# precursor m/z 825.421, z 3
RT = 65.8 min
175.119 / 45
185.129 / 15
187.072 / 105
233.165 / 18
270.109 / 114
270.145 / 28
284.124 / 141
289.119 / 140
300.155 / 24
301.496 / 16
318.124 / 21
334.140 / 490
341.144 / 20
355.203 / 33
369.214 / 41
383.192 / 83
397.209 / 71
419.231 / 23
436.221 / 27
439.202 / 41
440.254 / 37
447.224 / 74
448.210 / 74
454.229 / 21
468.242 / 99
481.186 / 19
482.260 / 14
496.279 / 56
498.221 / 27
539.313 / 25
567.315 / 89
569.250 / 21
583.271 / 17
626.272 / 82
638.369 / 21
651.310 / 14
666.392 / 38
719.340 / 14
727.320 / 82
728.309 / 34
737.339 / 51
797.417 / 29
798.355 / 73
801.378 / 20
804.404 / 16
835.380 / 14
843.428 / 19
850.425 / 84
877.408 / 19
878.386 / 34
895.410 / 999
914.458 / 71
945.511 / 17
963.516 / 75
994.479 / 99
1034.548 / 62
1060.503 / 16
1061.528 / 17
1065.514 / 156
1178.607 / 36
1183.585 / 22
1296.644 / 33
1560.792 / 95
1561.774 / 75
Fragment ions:
* 175.119 = y1 +R
* 569.250 = y4 +AYC[+57.0215]
* 626.272 = y5 +G
* 727.320 = y6 +T
* 798.355 = y7 +A
* 895.410 = y8 +P
* 448.210 = y8++
* 994.479 = y9 +V
* 1065.514 = y10 +A
* 1178.607 = y11 +I
* 1560.792 = y15
* 187.072 = b2 +DA
* 334.140 = b3 +F
* 447.224 = b4 +L
* 843.428 = b8
* 914.458 = b9 +A
* 1296.644 = b13
* 318.124 = y2-NH3
* 481.186 = y3-NH3
* 877.408 = y8-H2O
* 878.386 = y8-NH3
* 439.202 = y8-H2O++
* 419.231 = a4
* 185.129 = internal LA
* 270.109 = internal PGD
* 270.145 = internal PAT
* 284.124 = internal PAD
* 300.155 = internal ADL
* 341.144 = internal APGD
* 369.214 = internal VPAT
* 383.192 = internal PGDL
* 397.209 = internal LPAD
* 496.279 = internal PGDLI
* 567.315 = internal PGDLIA
Candidate: DAFLPADLAPGDLIAVPATGAYC[+57.0215]R
Posterior probability: 99%
Mods: carbamidomethylation on C23
Calculated monoisotopic mass: 2473.2311 Da
Explained intensity: 76%
Taxon: Streptomyces peucetius
Precursor neutral mass: 2473.241 Da
Order not shown by the fragments: D1-A2, P5-L8, P10-L13, A21-C23

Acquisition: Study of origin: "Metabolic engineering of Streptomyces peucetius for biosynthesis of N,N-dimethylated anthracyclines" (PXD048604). The sample originates from Streptomyces peucetius subsp. caesius. Digestion of the proteins employed trypsin. The measurements used Q Exactive HF as the mass spectrometer and HCD for fragmentation.